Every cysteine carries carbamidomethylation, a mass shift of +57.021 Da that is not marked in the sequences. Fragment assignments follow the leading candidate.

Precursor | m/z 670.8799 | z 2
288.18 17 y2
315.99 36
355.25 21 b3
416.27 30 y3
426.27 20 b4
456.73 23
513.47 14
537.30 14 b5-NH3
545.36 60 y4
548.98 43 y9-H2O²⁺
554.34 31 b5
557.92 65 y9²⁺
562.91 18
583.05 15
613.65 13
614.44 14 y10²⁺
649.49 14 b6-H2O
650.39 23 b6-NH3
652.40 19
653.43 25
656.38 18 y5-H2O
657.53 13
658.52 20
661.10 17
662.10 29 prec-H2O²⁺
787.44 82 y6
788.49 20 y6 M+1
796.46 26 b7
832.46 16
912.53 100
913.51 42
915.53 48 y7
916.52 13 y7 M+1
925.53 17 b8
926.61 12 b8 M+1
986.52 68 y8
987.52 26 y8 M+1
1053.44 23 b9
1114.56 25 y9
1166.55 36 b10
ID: LLQAQLEEQLR
Conf.: confident
Formula: C58H101N17O19
Monoisotopic mass: 1339.7460 Da
Precursor error: -0.5 ppm
Protein: Ciliary rootlet coiled-coil, rootletin (Crocc, A0A8I5ZN13)
Residues: 364-374
Organism: Rattus norvegicus
Precursor neutral mass: 1339.745 Da

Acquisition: Taxon: Rattus norvegicus. The sample: strain: Brown Norway; material: retina. The peptides come from proteins digested with trypsin. Note that the instrument was LTQ Orbitrap Velos. Low-resolution MS/MS; allow 0.5 m/z on fragment masses.